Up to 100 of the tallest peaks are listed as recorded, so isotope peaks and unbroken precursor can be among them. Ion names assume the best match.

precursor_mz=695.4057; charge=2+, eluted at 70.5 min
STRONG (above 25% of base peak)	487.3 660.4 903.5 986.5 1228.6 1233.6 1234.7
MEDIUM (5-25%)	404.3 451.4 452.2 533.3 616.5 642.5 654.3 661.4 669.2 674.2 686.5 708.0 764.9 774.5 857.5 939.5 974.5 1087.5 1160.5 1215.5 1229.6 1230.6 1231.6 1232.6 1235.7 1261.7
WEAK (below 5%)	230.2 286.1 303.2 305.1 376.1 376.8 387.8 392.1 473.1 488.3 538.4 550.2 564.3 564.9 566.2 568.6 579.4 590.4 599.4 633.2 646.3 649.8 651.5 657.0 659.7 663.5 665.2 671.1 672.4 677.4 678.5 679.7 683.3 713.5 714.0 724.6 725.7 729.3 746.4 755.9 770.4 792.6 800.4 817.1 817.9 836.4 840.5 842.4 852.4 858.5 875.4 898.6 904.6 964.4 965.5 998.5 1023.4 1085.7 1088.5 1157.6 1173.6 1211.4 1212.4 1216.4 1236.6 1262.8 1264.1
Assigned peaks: 303.2 y2, 487.3 y4, 729.3 y6, 857.5 y7, 986.5 y8, 404.3 b1, 533.3 b2, 661.4 b3, 774.5 b4, 903.5 b5, 974.5 b6, 1087.5 b7, 1215.5 b8, 286.1 y2-NH3, 840.5 y7-NH3, 686.5 prec-H2O(2+), 488.3 y4 M+1, 858.5 y7 M+1, 904.6 b5 M+1, 1088.5 b7 M+1, 1216.4 b8 M+1
Candidate peptides:
  (tmtpro)-VEQLEALQR | very strong, 99%
Precursor mass error: +1.5 ppm
Explained intensity: 30%
Bonds covered: 8 of 8
Measured neutral mass: 1388.797 Da
Residues whose order the peaks leave open: none

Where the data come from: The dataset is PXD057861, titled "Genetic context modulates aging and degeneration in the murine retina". Sampled organism(s): Mus musculus. The sample: material: retina; mixed conditions: nine mouse strains at 4, 12 and 18 months, both sexes, plus pooled carrier channel. The digest was prepared with trypsin. MS/MS on Orbitrap Eclipse, fragmentation by CID. Fragment m/z values are accurate only to about 0.5.